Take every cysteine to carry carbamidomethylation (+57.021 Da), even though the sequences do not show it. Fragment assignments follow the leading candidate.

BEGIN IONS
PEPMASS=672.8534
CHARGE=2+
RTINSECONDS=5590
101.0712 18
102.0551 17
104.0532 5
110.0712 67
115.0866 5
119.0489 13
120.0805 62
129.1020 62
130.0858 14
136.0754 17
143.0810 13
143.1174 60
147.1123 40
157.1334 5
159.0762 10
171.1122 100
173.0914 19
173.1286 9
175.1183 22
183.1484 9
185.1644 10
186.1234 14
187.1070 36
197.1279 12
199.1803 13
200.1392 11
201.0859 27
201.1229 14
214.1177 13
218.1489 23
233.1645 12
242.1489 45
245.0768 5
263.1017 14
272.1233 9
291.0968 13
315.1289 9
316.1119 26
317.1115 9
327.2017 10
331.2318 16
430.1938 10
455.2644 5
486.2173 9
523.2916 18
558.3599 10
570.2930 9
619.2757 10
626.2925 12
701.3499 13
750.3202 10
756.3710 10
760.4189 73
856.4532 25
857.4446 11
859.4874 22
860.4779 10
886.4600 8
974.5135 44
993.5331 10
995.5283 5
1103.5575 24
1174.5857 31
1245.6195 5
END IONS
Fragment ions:
- 171.1122: b2
- 760.4189: y7
- 129.1020: y1-H2O
- 143.1174: a2
- 242.1489: b3
- 974.5135: y9
- 147.1123: y1
- 187.1070: int. VS
- 1174.5857: y11
- 201.0859: int. AE
- 316.1119: int. AED
- 1103.5575: y10
- 218.1489: y2
- 859.4874: y8
- 173.0914: int. AE-CO
- 102.0551: imm E
- 331.2318: y3
- 130.0858: y1-NH3
- 201.1229: y2-NH3
- 143.0810: int. AA
- 200.1392: y2-H2O
- 558.3599: y5
- 430.1938: int. SDNI
- 486.2173: b5
- 272.1233: int. AAE
- 245.0768: int. ED
- 1245.6195: y12
- 115.0866: int. AA-CO
Candidates, best first:
1) VAAEDVSDNIIAK: 0.99
Molecular formula: C57H97N15O22
Mass error: -0.8 ppm
Intensity explained: 60%
Protein match: HEAT repeat-containing protein 1 (HEATR1, Q9H583)
Protein positions: 229-241
Species: Homo sapiens

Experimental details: Sample: Homo sapiens. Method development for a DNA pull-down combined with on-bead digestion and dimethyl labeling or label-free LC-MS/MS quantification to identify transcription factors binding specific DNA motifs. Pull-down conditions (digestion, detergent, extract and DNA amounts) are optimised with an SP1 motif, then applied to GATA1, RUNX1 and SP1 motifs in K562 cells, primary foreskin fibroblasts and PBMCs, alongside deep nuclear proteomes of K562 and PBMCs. The sample: strain: K562; treatment: none (nuclear proteome); extract: nuclear extract, FASP digest; method: label-free, UPS2 spike-in. Ions fragmented via HCD.